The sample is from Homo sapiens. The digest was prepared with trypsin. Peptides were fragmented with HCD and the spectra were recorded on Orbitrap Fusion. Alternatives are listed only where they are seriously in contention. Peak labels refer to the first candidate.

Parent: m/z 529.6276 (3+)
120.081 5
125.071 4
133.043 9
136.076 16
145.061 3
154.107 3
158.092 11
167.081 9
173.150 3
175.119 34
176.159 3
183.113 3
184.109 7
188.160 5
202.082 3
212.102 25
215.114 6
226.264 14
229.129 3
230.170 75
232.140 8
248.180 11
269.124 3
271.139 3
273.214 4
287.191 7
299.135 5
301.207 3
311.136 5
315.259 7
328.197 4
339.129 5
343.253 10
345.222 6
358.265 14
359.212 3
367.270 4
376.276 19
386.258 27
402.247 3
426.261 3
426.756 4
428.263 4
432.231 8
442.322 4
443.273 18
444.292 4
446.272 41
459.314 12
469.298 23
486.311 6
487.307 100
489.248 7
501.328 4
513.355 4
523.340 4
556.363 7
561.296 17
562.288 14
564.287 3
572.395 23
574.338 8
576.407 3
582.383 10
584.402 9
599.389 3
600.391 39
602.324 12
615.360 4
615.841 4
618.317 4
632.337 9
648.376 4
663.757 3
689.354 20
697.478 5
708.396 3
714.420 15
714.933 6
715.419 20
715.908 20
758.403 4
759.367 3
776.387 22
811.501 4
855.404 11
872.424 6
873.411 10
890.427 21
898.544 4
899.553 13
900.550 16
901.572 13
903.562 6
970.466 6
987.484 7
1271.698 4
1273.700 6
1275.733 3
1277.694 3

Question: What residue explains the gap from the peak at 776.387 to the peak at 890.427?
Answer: It works out to 114.040, which fits asparagine (N) (residue mass 114.043).

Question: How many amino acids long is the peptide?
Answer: 14 residues.

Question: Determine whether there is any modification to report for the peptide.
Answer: Yes, it bears a TMT 6/10/11-plex tag on the N-terminus.

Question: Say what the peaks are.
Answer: y1 +R at 175.119; y2 +G at 232.140; y3 +L at 345.222; y4 +T at 446.272; y5 +D at 561.296; y6 +A at 632.337; y7 +G at 689.354; y8 +S at 776.387; y9 +N at 890.427; y10 +P at 987.484; b1 +[+229.1629]-G at 287.191; b2 +V at 386.258; b3 +T at 487.307; b4 +I at 600.391; y1-NH3 at 158.092; y2-NH3 at 215.114; y3-NH3 at 328.197; y4-H2O at 428.263; y8-NH3 at 759.367; y9-H2O at 872.424; y9-NH3 at 873.411; y10-NH3 at 970.466; b3-H2O at 469.298; b4-H2O at 582.383; a2 at 358.265; a3 at 459.314; a4 at 572.395; int(SG) at 145.061; int(PN-CO) at 184.109; int(NS) at 202.082; int(PN) at 212.102; int(PNS) at 299.135; whole tag at 230.170

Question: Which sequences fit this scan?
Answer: [+229.1629]-GVTIPNSGADTLGR (confident, 99%)

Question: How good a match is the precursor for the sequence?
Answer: The expected m/z is 529.6282, making the error -1.1 ppm.

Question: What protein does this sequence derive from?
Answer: Probable E3 ubiquitin-protein ligase HERC1 (HERC1, Q15751), residues 231 to 244.

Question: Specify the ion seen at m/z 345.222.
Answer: The peak at m/z 345.222 is the ion y3, which here means the last 3 residues (LGR), charge 1+.

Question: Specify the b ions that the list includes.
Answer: b1, b2, b3 and b4.